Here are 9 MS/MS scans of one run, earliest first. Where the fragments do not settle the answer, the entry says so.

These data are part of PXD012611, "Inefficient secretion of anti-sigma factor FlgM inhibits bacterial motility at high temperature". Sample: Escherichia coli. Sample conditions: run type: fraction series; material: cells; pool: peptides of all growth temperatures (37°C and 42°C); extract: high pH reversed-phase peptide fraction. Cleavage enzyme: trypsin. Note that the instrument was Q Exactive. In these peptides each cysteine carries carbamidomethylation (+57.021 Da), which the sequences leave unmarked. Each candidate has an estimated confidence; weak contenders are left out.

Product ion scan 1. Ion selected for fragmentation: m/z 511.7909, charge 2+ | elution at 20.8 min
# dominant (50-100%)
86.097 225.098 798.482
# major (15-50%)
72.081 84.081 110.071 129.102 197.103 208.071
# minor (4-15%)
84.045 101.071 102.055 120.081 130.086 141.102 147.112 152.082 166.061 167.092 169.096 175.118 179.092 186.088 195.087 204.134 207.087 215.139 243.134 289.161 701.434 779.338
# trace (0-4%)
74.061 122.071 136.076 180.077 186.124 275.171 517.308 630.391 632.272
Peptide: SHPALTQLR
Reliability: near certain, 99%
Chemical formula: C44H75N15O13
Bonds covered: 5 of 8
Neutral mass: 1021.567 Da
Residues the ladder does not order: S1-H2, T6-L8
Interpreted peaks:
- imm(T), 74.061
- imm(Q-17), 84.045
- imm(L/I), 86.097
- imm(Q), 101.071
- imm(H), 110.071
- internal PA-28, 141.102
- internal PA, 169.096
- y_1, 175.118
- a_2, 197.103
- b_2-18, 207.087
- internal LT, 215.139
- b_2, 225.098
- y_4, 517.308
- y_5, 630.391
- y_6, 701.434
- y_7, 798.482

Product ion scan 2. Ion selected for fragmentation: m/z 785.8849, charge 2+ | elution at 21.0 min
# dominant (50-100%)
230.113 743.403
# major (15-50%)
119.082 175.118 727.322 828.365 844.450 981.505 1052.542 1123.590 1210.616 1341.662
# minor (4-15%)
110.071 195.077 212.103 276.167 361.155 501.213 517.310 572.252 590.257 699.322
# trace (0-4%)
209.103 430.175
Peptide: TQMSAAHTPEQITR
Reliability: near certain, 99%
Chemical formula: C64H107N21O23S
Bonds covered: 10 of 13
Neutral mass: 1569.755 Da
Residues the ladder does not order: T1-Q2, P9-E10, Q11-I12
Interpreted peaks:
- imm(H), 110.071
- y_1, 175.118
- internal AH, 209.103
- b_2-18, 212.103
- b_2, 230.113
- y_2, 276.167
- b_3, 361.155
- b_4-18, 430.175
- b_5-18, 501.213
- y_4, 517.310
- b_6-18, 572.252
- b_6, 590.257
- a_7, 699.322
- b_7, 727.322
- y_6, 743.403
- b_8, 828.365
- y_7, 844.450
- y_8, 981.505
- y_9, 1052.542
- y_10, 1123.590
- y_11, 1210.616
- y_12, 1341.662

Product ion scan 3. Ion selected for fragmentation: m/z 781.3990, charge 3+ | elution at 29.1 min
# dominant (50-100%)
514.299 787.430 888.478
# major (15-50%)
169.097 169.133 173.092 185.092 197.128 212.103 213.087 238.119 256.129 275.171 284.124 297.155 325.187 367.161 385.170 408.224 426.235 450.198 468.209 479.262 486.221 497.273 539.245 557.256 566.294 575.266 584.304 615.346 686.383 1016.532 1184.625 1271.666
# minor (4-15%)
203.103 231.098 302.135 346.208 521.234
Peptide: ETATTAPVQTASPAQTTATPAAGAK
Reliability: near certain, 99%
Chemical formula: C98H164N28O38
Bonds covered: 13 of 24
Neutral mass: 2341.175 Da
Residues the ladder does not order: E1-T2, T4-A6, P7-A11, P13-A14, P20-A21, G23-K25
Interpreted peaks:
- internal AP, 169.097
- internal PV-28, 169.133
- internal TA, 173.092
- internal SP, 185.092
- internal PV, 197.128
- a_2, 203.103
- b_2-18, 213.087
- b_2, 231.098
- internal ASP-18, 238.119
- internal ASP, 256.129
- y_3, 275.171
- b_3-18, 284.124
- internal PAQ, 297.155
- b_3, 302.135
- internal PVQ, 325.187
- y_4, 346.208
- b_4-18, 385.170
- internal PVQT, 426.235
- b_5-18, 486.221
- y_6-17, 497.273
- y_6, 514.299
- b_6-18, 557.256
- b_6, 575.266
- y_13-17^2, 584.304
- y_7, 615.346
- y_8, 686.383
- y_9, 787.430
- y_10, 888.478
- y_11, 1016.532
- y_13, 1184.625
- y_14, 1271.666

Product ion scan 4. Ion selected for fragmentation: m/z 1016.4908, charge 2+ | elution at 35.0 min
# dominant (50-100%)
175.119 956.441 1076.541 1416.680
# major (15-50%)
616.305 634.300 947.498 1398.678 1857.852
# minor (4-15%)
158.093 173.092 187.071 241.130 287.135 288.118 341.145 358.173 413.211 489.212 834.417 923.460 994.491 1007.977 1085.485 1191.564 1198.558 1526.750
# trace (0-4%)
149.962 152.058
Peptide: GETATRPQDEITVQMAER
Reliability: near certain, 99%
Chemical formula: C82H138N26O32S
Bonds covered: 10 of 17
Neutral mass: 2030.967 Da
Residues the ladder does not order: G1-E2, A4-R6, P7-Q8, T12-V13, M15-E17
Interpreted peaks:
- y_1-17, 158.093
- internal TA, 173.092
- y_1, 175.119
- b_2, 187.071
- y_2-17, 287.135
- b_3, 288.118
- b_4-18, 341.145
- y_3-17, 358.173
- y_4-17, 489.212
- b_6, 616.305
- y_5, 634.300
- y_7, 834.417
- y_16^2, 923.460
- y_8, 947.498
- b_9, 956.441
- p-17^2, 1007.977
- y_9, 1076.541
- b_10, 1085.485
- y_10, 1191.564
- b_11, 1198.558
- b_13, 1398.678
- y_12, 1416.680
- b_14, 1526.750
- b_17, 1857.852

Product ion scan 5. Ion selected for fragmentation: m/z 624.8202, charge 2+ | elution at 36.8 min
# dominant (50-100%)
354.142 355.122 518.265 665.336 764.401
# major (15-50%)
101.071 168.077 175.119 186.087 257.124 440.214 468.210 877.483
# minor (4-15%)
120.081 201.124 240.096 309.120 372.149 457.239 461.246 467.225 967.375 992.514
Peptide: QGADIVFGSAQR
Reliability: near certain, 99%
Chemical formula: C53H85N17O18
Bonds covered: 8 of 11
Neutral mass: 1247.626 Da
Residues the ladder does not order: Q1-G2, S9-Q11
Interpreted peaks:
- a_1, 101.071
- imm(F), 120.081
- b_2-18, 168.077
- y_1, 175.119
- b_2, 186.087
- b_3-17, 240.096
- b_3, 257.124
- b_4-18, 354.142
- b_4-17, 355.122
- b_4, 372.149
- y_4, 461.246
- b_5-18, 467.225
- b_5-17, 468.210
- y_5, 518.265
- y_6, 665.336
- y_7, 764.401
- y_8, 877.483
- y_9, 992.514

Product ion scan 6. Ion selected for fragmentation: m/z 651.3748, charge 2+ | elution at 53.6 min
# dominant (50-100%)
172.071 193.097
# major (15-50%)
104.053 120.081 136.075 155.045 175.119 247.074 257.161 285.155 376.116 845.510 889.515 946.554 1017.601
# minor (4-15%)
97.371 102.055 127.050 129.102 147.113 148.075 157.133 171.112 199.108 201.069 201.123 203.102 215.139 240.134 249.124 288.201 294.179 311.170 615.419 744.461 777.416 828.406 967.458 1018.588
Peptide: GNIATTETLLIR
Reliability: near certain, 99%
Chemical formula: C56H100N16O19
Bonds covered: 8 of 11
Neutral mass: 1300.735 Da
Residues the ladder does not order: G1-N2, T8-L10
Interpreted peaks:
- imm(E), 102.055
- b_2-17, 155.045
- b_2, 172.071
- y_1, 175.119
- internal TT, 203.102
- internal TL, 215.139
- a_3, 257.161
- b_3, 285.155
- y_2, 288.201
- y_5, 615.419
- y_6, 744.461
- y_7, 845.510
- y_8, 946.554
- y_9, 1017.601

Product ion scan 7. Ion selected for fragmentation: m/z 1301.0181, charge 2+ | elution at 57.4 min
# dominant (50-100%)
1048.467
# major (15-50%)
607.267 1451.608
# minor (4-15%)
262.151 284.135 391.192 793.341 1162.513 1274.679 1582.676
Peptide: GGNM[+15.9949]VDQDWMDSSNPGTWTDESR
Reliability: toss-up, 50%
Other candidates: GGNMVDQDWM[+15.9949]DSSNPGTWTDESR [long shot, 35%]
Localization is not certain.
Neutral mass: 2600.022 Da
Interpreted peaks for the first candidate:
- y_2, 262.151
- y_3, 391.192
- y_5, 607.267
- y_6, 793.341
- y_9, 1048.467
- y_10, 1162.513
- y_13, 1451.608

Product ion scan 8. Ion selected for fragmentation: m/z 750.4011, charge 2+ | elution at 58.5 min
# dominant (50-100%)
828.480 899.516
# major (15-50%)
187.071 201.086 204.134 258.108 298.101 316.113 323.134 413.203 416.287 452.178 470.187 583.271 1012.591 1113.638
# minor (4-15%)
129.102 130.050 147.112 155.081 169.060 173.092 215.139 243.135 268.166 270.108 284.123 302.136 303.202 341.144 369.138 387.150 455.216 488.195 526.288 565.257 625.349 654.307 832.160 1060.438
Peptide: EGEATLAPSLDLVGK
Reliability: near certain, 99%
Chemical formula: C65H110N16O24
Bonds covered: 10 of 14
Neutral mass: 1498.788 Da
Residues the ladder does not order: E1-G2, P8-D11
Interpreted peaks:
- y_1-18, 129.102
- y_1, 147.112
- internal AT-18, 155.081
- b_2-18, 169.060
- internal AT, 173.092
- b_2, 187.071
- internal EA, 201.086
- y_2, 204.134
- internal TL, 215.139
- internal GEA, 258.108
- internal EAT-18, 284.123
- b_3-18, 298.101
- internal EAT, 302.136
- y_3, 303.202
- b_3, 316.113
- b_4-18, 369.138
- b_4, 387.150
- internal PSLD, 413.203
- y_4, 416.287
- b_5-18, 470.187
- b_5, 488.195
- internal PSLDL, 526.288
- b_6-18, 583.271
- internal PSLDLV, 625.349
- b_7-18, 654.307
- y_8, 828.480
- y_9, 899.516
- y_10, 1012.591
- y_11, 1113.638

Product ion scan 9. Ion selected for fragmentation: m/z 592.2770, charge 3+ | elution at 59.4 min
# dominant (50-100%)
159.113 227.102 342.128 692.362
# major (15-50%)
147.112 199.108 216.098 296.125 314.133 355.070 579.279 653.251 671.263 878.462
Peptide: QSNPEDPESVLTEMAK
Reliability: very likely, 90%
Chemical formula: C73H119N19O30S
Bonds covered: 6 of 15
Neutral mass: 1773.809 Da
Residues the ladder does not order: Q1-S2, N3-D6, P7-E8, S9-V10, T12-A15
Interpreted peaks:
- y_1, 147.112
- internal PE-28, 199.108
- b_2, 216.098
- internal PE, 227.102
- internal PES-18, 296.125
- internal PES, 314.133
- internal PED, 342.128
- y_5, 579.279
- b_6-18, 653.251
- b_6, 671.263
- y_6, 692.362
- y_8, 878.462